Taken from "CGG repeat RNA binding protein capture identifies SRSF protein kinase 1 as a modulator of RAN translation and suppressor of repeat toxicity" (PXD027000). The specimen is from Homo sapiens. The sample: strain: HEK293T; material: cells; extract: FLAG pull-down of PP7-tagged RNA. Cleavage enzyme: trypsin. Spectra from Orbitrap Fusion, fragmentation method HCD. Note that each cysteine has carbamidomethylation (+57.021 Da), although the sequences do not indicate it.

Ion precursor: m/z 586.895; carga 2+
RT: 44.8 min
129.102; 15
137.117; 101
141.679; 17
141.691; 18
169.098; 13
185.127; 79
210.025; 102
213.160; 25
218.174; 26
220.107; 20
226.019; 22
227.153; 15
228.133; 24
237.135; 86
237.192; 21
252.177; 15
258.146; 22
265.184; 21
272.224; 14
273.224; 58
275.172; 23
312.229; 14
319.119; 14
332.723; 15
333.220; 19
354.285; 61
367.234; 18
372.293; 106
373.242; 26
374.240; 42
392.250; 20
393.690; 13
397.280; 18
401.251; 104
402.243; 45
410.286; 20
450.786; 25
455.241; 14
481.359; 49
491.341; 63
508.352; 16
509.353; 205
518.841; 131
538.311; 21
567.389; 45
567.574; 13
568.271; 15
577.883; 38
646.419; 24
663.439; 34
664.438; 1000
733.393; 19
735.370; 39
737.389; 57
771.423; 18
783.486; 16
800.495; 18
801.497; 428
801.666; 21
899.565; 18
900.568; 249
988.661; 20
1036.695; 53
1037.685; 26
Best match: K(+8)K(+8)VHPAVVIR(+10), probability 99%
PTMs: a heavy SILAC label on K1, a heavy SILAC label on K2 and a heavy SILAC label on R10
Monoisotopic mass: 1171.7764 Da
Bond coverage: 7 of 9
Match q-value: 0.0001
Source protein: Large ribosomal subunit protein uL14 (RPL23, P62829)
Location: 74-83
Taxon: Homo sapiens
Peak labels:
664.438 y6
801.497 y7
900.568 y8
509.353 b4
518.841 y9 2+
372.293 b3
401.251 y7 2+
237.135 int VH
185.127 y1
491.341 b4-H2O
354.285 b3-H2O
273.224 b2
481.359 a4
567.389 y5
373.242 int K(+8)VH
213.160 int VI
450.786 y8 2+
988.661 b9
397.280 y3
367.234 int PAVV
332.723 y6 2+
312.229 int VVI
169.098 int PA